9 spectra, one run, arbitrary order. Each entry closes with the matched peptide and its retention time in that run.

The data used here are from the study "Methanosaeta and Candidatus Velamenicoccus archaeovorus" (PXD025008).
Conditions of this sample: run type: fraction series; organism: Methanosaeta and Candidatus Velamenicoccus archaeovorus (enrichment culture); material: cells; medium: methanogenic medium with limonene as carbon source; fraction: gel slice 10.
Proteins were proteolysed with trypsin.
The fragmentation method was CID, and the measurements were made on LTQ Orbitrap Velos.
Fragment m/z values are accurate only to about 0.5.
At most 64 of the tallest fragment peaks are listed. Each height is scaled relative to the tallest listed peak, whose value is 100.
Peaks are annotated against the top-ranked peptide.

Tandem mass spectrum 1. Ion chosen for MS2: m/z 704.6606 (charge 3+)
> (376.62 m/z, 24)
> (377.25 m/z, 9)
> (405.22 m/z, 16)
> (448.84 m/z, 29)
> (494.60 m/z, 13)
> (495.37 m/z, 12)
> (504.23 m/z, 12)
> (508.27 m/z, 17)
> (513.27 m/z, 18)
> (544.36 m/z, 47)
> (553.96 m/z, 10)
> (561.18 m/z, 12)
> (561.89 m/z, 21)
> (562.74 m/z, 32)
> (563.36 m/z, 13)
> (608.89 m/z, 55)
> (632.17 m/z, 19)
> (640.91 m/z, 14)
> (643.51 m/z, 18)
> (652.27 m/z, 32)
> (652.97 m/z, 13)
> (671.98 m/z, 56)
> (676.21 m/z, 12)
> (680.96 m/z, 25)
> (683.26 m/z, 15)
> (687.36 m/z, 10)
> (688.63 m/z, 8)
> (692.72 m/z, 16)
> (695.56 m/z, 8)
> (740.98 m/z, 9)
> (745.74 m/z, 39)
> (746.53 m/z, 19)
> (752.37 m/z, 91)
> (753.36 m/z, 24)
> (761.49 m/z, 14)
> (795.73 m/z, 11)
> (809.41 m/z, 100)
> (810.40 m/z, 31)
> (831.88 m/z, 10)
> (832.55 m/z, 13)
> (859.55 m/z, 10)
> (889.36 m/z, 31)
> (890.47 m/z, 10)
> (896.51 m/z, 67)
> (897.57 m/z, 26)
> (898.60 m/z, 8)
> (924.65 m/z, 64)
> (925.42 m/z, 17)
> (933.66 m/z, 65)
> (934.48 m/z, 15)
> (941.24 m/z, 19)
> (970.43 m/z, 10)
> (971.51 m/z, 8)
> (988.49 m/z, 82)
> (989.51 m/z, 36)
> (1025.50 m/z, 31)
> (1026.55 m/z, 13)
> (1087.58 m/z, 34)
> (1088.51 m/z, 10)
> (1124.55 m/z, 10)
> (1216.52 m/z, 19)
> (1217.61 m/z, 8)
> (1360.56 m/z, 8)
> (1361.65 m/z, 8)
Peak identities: y4+ (508.27), y6+ +PM[+15.9949] (752.37), y7+ +G (809.41), y8+ +S (896.51), y8++ (448.84), y9+ +E (1025.50), y9++ (513.27), y10+ +V (1124.55), y10++ (562.74), y12++ +GV (640.91), y13++ +A (676.21), y14++ +E (740.98), y18++ (933.66), b5+ (504.23), b7+ +QE (761.49), b8+ +A (832.55), b9+ +G (889.36), b10+ +V (988.49), b11+ +V (1087.58), b11++ (544.36), b12+ +E (1216.52), b12++ (608.89), b13++ +S (652.27), b14+ +G (1360.56), b14++ (680.96), b18++ (941.24), y10-H2O++ (553.96), b13-H2O++ (643.51), b14-H2O++ (671.98), a4+ or y7++ (405.22), y6+ M+1 (753.36), y7+ M+1 (810.40), b9+ M+1 (890.47), y8+ M+1 (897.57), b10+ M+1 (989.51), y9+ M+1 (1026.55), b11+ M+1 (1088.51), b12+ M+1 (1217.61), b14+ M+1 (1361.65)
Top hit: FVADAQEAGVVESGPM[+15.9949]FEGR
Probability correct: 0.99
RT: 47.0 min

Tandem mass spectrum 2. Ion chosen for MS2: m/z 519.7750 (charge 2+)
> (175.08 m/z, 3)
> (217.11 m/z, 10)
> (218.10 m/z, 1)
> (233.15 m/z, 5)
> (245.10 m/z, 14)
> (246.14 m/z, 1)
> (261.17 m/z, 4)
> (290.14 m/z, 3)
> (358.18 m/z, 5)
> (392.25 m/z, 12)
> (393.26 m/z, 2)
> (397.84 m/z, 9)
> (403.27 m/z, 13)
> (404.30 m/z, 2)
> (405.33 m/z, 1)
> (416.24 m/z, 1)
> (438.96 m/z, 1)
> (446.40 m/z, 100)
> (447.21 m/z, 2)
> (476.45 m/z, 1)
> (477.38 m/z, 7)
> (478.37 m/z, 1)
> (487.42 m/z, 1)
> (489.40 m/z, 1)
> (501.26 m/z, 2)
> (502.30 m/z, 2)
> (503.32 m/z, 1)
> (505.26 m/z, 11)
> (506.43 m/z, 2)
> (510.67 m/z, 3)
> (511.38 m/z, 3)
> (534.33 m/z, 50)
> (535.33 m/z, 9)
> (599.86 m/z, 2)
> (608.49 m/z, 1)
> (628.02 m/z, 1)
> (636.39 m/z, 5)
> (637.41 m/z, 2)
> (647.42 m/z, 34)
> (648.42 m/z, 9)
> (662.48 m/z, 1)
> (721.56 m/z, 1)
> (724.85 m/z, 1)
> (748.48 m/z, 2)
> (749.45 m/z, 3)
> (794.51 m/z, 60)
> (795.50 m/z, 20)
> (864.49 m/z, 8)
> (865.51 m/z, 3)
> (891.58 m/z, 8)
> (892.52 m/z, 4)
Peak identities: y1+ +R (175.08), y2+ +D (290.14), y3+ +I (403.27), y4+ +M (534.33), y5+ +L (647.42), y6+ +F (794.51), y6++ (397.84), y7+ +P (891.58), y7++ (446.40), b2+ +FP (245.10), b3+ +F (392.25), b4+ +L (505.26), b5+ +M (636.39), b6+ +I (749.45), b7+ +D (864.49), a2+ (217.11), a4+ (477.38), b3+ M+1 (393.26), y3+ M+1 (404.30), b4+ M+1 (506.43), y4+ M+1 (535.33), b5+ M+1 (637.41), y5+ M+1 (648.42), y6+ M+1 (795.50), b7+ M+1 (865.51), y7+ M+1 (892.52)
Top hit: FPFLMIDR
Probability correct: 0.99
RT: 66.4 min

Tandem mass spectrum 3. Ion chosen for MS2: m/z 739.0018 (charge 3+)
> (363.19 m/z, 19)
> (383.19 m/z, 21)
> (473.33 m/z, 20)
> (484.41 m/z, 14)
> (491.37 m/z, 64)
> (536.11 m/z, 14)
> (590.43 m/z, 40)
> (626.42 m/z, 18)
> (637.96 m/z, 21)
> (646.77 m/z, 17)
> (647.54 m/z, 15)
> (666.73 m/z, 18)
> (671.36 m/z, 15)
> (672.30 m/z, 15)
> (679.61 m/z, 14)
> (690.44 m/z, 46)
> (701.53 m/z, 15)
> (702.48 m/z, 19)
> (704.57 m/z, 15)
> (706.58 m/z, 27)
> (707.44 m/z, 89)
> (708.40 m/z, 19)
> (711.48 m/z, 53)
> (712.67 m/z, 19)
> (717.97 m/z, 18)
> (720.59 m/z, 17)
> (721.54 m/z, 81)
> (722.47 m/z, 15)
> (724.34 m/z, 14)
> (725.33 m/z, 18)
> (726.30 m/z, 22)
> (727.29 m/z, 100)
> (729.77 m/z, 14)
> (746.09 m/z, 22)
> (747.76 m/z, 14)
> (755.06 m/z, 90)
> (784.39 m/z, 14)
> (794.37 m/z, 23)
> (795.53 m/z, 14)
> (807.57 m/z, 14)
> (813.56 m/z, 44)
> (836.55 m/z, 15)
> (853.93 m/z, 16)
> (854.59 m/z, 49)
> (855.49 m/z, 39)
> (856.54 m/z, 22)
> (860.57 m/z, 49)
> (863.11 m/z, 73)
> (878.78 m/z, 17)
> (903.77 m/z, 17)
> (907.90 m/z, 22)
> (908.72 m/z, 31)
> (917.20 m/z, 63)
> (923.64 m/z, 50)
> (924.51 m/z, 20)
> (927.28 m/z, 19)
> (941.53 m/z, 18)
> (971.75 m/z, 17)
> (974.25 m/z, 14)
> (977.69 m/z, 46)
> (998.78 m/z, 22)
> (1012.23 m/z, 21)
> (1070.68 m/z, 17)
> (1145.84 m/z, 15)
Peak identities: y3+ +TSR (363.19), y4+ +Q (491.37), y5+ +V (590.43), y6+ +M (721.54), y7+ +D (836.55), y8+ +S (923.64), y9+ +M[+15.9949] (1070.68), y12++ +FGF (711.48), y13++ +S (755.06), y17++ (917.20), y18++ +N (974.25), b4+ (383.19), b8+ (707.44), b9+ +S (794.37), b10+ +F (941.53), b12+ +GF (1145.84), b14++ +M[+15.9949]S (690.44), b16++ +DM (813.56), b17++ +V (863.11), b18++ +Q (927.28), b19++ +T (977.69), y4-H2O+ (473.33), b20-H2O++ (1012.23), y11++ or b13-H2O++ (637.96), b8+ M+1 (708.40), y6+ M+1 (722.47), b9+ M+1 (795.53), y8+ M+1 (924.51)
Top hit: GPNNPGGISFGFM[+15.9949]SDMVQTSR
Probability correct: 0.99
RT: 56.4 min

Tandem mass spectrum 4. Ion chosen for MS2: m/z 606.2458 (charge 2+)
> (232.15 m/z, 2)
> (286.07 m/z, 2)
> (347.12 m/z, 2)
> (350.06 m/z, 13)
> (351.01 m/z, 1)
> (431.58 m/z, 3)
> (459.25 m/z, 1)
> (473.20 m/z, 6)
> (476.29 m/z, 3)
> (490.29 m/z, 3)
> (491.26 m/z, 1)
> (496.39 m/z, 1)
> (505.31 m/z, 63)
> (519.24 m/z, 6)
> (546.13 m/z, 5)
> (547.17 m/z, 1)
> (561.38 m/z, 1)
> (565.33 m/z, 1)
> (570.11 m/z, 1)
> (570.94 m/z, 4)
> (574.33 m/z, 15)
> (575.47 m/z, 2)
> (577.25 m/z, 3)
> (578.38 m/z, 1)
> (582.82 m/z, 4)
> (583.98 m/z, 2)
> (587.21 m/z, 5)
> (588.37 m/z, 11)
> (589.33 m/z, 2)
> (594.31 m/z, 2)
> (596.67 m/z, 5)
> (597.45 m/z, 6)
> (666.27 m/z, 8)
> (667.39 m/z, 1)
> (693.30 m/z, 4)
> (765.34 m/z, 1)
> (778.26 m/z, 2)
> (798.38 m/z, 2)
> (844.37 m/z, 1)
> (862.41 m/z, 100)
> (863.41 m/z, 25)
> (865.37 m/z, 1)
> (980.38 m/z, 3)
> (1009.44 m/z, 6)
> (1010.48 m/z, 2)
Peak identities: y2+ +GR (232.15), y3+ +D (347.12), y5+ +GD (519.24), y6+ +M[+15.9949] (666.27), y8+ +PV (862.41), y9++ +M[+15.9949] (505.31), y10++ +M (570.94), b3+ +AMM[+15.9949] (350.06), b5+ +PV (546.13), b6+ +M[+15.9949] (693.30), b8+ +GD (865.37), b9+ +D (980.38), precursor-H2O++ (597.45), b3+ M+1 (351.01), b5+ M+1 (547.17), y6+ M+1 (667.39), y8+ M+1 (863.41)
Top hit: AMM[+15.9949]PVM[+15.9949]GDDGR
Probability correct: 0.99
RT: 16.8 min

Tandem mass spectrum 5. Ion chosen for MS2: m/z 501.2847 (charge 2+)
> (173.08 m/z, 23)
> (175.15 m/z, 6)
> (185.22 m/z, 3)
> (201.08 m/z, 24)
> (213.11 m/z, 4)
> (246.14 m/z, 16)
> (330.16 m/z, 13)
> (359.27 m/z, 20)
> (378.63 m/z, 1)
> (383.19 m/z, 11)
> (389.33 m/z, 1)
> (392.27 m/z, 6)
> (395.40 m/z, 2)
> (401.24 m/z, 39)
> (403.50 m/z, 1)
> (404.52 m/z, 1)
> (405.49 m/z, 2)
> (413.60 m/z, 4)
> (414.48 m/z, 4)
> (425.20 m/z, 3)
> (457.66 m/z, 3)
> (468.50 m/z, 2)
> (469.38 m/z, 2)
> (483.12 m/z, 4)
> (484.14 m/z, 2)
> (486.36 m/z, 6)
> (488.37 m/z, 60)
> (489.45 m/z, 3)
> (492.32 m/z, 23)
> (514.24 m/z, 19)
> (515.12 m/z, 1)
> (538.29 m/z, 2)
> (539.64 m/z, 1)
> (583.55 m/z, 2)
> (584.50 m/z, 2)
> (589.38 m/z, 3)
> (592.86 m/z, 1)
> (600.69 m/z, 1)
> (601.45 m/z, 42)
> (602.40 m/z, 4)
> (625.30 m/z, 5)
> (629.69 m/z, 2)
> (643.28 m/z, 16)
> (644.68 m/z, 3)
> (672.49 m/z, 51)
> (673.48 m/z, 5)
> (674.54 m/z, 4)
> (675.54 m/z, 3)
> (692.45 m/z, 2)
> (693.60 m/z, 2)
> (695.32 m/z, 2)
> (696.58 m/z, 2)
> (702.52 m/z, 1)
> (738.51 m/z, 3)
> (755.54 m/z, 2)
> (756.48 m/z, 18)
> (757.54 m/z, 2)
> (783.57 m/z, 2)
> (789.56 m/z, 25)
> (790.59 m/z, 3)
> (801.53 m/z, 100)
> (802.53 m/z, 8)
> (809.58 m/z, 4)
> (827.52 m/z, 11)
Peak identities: y1+ +R (175.15), y2+ +A (246.14), y3+ +L (359.27), y4+ +E (488.37), y5+ +L (601.45), y6+ +A (672.49), y7+ +E (801.53), b2+ +SL (201.08), b3+ +E (330.16), b4+ +A (401.24), b5+ +L (514.24), b6+ +E (643.28), b7+ +L (756.48), b8+ +A (827.52), b4-H2O+ (383.19), b6-H2O+ (625.30), b7-H2O+ (738.51), b8-H2O+ (809.58), a2+ (173.08), a5+ (486.36), precursor-H2O++ (492.32), y4+ M+1 (489.45), b5+ M+1 (515.12), y5+ M+1 (602.40), y6+ M+1 (673.48), b7+ M+1 (757.54), y7+ M+1 (802.53)
Top hit: SLEALELAR
Probability correct: 0.99
RT: 44.3 min

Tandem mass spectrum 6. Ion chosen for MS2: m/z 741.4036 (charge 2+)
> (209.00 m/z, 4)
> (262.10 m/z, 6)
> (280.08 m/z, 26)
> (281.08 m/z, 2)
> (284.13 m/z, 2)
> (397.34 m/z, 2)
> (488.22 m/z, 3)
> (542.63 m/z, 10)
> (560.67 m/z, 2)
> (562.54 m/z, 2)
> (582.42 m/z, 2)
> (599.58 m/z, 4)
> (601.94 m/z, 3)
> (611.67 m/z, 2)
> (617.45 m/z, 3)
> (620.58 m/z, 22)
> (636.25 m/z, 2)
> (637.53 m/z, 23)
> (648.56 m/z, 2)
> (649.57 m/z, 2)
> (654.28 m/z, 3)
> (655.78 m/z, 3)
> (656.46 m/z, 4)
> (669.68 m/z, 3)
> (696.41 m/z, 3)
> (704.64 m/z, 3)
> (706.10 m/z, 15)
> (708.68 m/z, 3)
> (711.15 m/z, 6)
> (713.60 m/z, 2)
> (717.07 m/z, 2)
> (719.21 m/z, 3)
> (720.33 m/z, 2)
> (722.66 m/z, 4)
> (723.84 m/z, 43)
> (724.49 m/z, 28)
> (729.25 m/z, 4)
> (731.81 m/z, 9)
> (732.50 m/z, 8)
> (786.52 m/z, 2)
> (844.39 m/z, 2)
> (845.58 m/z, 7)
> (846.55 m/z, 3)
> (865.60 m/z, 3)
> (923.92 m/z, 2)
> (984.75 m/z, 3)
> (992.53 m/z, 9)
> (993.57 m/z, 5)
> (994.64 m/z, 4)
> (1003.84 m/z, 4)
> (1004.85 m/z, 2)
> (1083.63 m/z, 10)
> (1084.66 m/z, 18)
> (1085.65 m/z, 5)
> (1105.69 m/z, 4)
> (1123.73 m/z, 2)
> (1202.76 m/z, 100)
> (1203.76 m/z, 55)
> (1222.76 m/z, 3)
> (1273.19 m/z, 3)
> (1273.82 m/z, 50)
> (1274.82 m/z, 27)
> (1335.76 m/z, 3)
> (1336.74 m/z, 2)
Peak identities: y5+ (617.45), y7+ +VE (845.58), y8+ +F (992.53), y10+ +PI (1202.76), y10++ (601.94), y11+ +A (1273.82), y12++ +H (706.10), b2+ +AH (209.00), b3+ +A (280.08), b8+ (865.60), b10+ +EE (1123.73), b11+ +V (1222.76), b12+ +I (1335.76), b3-H2O+ (262.10), b6+ or y11++ (637.53), precursor-H2O++ (732.50), y7+ M+1 (846.55), y8+ M+1 (993.57), y10+ M+1 (1203.76), y11+ M+1 (1274.82), b12+ M+1 (1336.74)
Top hit: AHAPIFVEEEVIK
Probability correct: 0.99
RT: 43.5 min

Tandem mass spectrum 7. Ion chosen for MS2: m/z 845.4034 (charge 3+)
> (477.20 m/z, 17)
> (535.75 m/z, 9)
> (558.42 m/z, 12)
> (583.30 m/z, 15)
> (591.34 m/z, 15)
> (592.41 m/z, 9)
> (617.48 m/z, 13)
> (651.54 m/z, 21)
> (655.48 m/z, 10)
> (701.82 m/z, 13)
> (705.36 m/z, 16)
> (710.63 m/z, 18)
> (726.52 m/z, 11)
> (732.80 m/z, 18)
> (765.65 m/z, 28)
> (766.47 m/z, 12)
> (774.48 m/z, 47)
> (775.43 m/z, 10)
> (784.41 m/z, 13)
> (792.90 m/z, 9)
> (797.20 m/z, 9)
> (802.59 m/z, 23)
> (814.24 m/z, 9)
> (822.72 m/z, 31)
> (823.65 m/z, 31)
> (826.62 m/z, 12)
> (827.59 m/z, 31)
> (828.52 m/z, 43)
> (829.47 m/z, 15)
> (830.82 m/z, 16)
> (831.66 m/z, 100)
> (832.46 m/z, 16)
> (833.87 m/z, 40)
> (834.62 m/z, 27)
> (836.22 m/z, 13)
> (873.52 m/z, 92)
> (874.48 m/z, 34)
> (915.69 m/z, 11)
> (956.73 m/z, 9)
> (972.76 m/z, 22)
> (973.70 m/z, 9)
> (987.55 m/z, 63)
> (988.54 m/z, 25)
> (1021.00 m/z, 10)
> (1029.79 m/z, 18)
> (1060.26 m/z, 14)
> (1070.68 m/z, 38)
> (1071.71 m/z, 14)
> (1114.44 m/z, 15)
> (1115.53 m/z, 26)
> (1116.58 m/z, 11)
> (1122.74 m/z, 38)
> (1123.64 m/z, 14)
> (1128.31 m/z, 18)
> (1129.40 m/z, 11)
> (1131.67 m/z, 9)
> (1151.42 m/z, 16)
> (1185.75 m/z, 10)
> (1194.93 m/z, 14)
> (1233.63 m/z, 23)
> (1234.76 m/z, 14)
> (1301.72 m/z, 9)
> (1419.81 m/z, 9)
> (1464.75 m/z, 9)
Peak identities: y4+ (477.20), y5+ +N (591.34), y6+ +N (705.36), y8+ +PA (873.52), y9+ +N (987.55), y10+ +Q (1115.53), y10++ (558.42), y11+ +W (1301.72), y11++ (651.54), y12+ +Y (1464.75), y12++ (732.80), b10+ (1070.68), b10++ (535.75), b11+ +Y (1233.63), b11++ (617.48), b12+ +W (1419.81), b12++ (710.63), b13++ +Q (774.48), b14++ +N (831.66), b16++ +PA (915.69), b17++ +N (972.76), b18++ +N (1029.79), b19++ +W (1122.74), b20++ +G (1151.42), b5-NH3+ (583.30), b13-H2O++ (765.65), b14-H2O++ (822.72), b21-H2O++ (1185.75), y8+ M+1 (874.48), y9+ M+1 (988.54), b10+ M+1 (1071.71), y10+ M+1 (1116.58), b11+ M+1 (1234.76)
Top hit: KTQNQGWAGVYWQNPANNWGSK
Probability correct: 0.99
RT: 53.5 min

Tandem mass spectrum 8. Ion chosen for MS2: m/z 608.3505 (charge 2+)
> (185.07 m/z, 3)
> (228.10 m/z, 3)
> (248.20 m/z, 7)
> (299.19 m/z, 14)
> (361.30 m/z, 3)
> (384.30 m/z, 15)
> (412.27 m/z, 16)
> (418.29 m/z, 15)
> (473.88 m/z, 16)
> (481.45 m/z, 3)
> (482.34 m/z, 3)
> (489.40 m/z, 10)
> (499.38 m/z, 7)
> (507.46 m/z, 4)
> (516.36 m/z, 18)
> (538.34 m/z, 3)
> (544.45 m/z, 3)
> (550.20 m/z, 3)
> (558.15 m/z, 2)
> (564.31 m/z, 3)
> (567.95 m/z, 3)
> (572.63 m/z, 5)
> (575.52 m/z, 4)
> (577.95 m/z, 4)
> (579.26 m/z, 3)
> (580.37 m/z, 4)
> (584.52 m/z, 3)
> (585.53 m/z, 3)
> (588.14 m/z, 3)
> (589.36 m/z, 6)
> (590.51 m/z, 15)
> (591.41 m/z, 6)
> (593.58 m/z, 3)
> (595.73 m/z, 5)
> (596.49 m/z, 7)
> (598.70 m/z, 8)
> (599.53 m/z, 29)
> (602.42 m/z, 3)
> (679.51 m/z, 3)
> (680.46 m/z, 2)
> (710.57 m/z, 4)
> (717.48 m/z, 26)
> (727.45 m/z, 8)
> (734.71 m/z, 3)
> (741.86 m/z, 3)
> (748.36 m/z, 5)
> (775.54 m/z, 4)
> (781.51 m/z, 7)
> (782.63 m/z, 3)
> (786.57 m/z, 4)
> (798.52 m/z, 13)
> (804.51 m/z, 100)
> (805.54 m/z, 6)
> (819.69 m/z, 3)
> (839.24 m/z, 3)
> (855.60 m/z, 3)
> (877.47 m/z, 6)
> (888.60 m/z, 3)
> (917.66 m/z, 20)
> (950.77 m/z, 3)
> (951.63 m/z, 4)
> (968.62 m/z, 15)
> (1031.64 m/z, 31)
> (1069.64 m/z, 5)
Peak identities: y2+ +TK (248.20), y3+ +L (361.30), y4+ +G (418.29), y5+ +A (489.40), y6+ +L (602.42), y7+ +D (717.48), y8+ +S (804.51), y9+ +I (917.66), y10+ +N (1031.64), y10++ (516.36), b3+ +ALN (299.19), b4+ +I (412.27), b5+ +S (499.38), b7+ +DL (727.45), b8+ +A (798.52), b9+ +G (855.60), b10+ +L (968.62), b11+ +T (1069.64), y6-H2O+ (584.52), y8-H2O+ (786.57), b5-H2O+ (481.45), b5-NH3+ (482.34), b8-NH3+ (781.51), b10-NH3+ (951.63), a4+ (384.30), precursor-H2O++ (599.53), b8-NH3+ M+1 (782.63), y8+ M+1 (805.54)
Top hit: ALNISDLAGLTK
Probability correct: 0.99
RT: 60.1 min

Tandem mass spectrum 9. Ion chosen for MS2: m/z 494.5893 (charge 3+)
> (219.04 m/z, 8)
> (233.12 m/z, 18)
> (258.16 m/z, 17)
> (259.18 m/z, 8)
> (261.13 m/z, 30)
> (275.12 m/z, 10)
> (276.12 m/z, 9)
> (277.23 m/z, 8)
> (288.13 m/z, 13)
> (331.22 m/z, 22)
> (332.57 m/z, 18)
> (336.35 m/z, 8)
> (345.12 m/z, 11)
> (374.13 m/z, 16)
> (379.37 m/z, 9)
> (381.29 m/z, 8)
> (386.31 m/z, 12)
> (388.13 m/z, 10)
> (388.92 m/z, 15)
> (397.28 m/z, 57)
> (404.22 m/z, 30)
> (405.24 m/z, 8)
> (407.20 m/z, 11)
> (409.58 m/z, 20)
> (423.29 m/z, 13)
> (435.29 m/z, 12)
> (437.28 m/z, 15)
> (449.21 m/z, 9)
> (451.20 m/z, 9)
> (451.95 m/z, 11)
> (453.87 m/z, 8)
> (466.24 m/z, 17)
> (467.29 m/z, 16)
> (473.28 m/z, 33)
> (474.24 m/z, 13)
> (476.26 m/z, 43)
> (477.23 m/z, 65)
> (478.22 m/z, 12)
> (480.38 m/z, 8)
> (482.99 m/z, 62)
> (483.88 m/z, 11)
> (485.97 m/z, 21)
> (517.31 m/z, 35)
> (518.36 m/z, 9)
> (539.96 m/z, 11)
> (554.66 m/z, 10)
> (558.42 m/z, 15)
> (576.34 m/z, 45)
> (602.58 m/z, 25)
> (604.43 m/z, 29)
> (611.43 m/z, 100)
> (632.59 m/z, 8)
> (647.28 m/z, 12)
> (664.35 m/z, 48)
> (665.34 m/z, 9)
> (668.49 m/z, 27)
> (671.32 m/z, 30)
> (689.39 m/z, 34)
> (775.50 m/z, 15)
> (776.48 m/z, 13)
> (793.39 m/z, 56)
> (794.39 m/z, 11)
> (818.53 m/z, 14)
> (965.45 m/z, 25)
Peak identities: y2+ +QK (275.12), y3+ +E (404.22), y4+ +L (517.31), y5+ +M[+15.9949] (664.35), y6+ +E (793.39), y6++ (397.28), y7++ +I (453.87), y10++ +IDS (611.43), b2+ +FL (261.13), b5+ +IDS (576.34), b6+ +I (689.39), b6++ (345.12), b7+ +E (818.53), b8+ +M[+15.9949] (965.45), b8++ (482.99), b9++ +L (539.96), b10++ +E (604.43), y2-NH3+ (258.16), y5-NH3+ (647.28), b6-H2O++ (336.35), a2+ (233.12), y3+ M+1 (405.24), y4+ M+1 (518.36), y5+ M+1 (665.34), y6+ M+1 (794.39)
Top hit: FLIDSIEM[+15.9949]LEQK
Probability correct: 0.99
RT: 69.3 min